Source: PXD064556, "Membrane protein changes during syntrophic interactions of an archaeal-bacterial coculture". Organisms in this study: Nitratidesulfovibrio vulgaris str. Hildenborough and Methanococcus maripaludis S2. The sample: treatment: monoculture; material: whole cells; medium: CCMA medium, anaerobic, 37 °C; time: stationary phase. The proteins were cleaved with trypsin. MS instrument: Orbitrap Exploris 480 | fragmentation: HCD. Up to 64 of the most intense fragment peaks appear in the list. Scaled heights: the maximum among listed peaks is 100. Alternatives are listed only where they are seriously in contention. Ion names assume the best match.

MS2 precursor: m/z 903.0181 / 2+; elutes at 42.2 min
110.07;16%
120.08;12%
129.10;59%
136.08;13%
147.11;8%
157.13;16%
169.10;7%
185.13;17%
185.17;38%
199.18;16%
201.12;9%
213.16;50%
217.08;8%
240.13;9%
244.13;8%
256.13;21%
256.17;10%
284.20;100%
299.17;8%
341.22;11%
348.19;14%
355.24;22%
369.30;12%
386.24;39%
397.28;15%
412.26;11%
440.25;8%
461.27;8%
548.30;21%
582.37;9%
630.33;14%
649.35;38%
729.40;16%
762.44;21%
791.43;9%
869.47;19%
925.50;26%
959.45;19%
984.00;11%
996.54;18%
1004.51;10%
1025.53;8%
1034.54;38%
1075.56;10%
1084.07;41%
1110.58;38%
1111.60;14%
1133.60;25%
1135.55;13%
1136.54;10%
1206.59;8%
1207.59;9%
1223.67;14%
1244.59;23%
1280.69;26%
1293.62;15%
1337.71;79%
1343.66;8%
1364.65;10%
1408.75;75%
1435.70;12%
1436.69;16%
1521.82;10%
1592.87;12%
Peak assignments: 147.11 = y1 +K | 348.19 = y3 +SN | 461.27 = y4 +L | 548.30 = y5 +S | 649.35 = y6 +T | 762.44 = y7 +I | 925.50 = y8 +Y | 996.54 = y9 +A | 1110.58 = y10 +N | 1223.67 = y11 +L | 1280.69 = y12 +G | 1337.71 = y13 +G | 1408.75 = y14 +A | 1521.82 = y15 +I | 1592.87 = y16 +A | 213.16 = b2 +VI | 284.20 = b3 +A | 397.28 = b4 +I | 582.37 = b7 +AGG | 129.10 = y1-H2O | 244.13 = y2-NH3 | 185.17 = a2 | 157.13 = IA-CO internal | 185.13 = IA internal | 201.12 = SL internal | 256.17 = AIA internal | 299.17 = LNA internal | 136.08 = imm Y
Suggested sequence: VIAIAGGLNAYITSLSNK [0.99]
Theoretical neutral mass: 1804.0094 Da
Precursor error: +6.8 ppm
Matched intensity: 58%
Backbone bonds with an ion: 15 of 17
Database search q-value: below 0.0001
From protein: Pyruvate carboxylase subunit A (pycA, Q6M0D0)
Protein positions: 476-493
Neutral mass: 1804.022 Da
Likely also present: SPAIAASAMATVDELSGGR/2 at m/z 902.45, with 256.13 = b3 | 440.25 = b5 | 1004.51 = y10 | 1135.55 = y11 | 1364.65 = y14